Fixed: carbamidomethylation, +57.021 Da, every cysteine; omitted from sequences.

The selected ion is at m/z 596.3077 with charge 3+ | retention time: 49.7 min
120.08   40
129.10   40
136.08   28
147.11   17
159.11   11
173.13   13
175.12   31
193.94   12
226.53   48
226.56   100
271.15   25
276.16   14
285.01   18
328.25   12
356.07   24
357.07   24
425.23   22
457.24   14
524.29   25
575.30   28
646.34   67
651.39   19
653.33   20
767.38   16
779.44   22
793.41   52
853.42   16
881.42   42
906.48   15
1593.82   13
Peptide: RNPGVENNLFAGELEK - almost certain
Mods: none
Explained intensity: 53%
Interpreted peaks:
- y_1, 147.11
- y_2, 276.16
- y_5, 575.30
- y_6, 646.34
- y_7, 793.41
- y_8, 906.48
- b_2, 271.15
- b_4, 425.23
- b_5, 524.29
- b_6, 653.33
- b_7, 767.38
- b_8, 881.42
- y_1-H2O, 129.10
- a_8, 853.42
- Imm-F, 120.08

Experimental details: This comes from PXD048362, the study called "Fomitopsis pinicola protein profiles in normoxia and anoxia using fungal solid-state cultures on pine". The sample was obtained from Fomitopsis pinicola. The proteins had been digested by trypsin. Instrument | Orbitrap Exploris 480.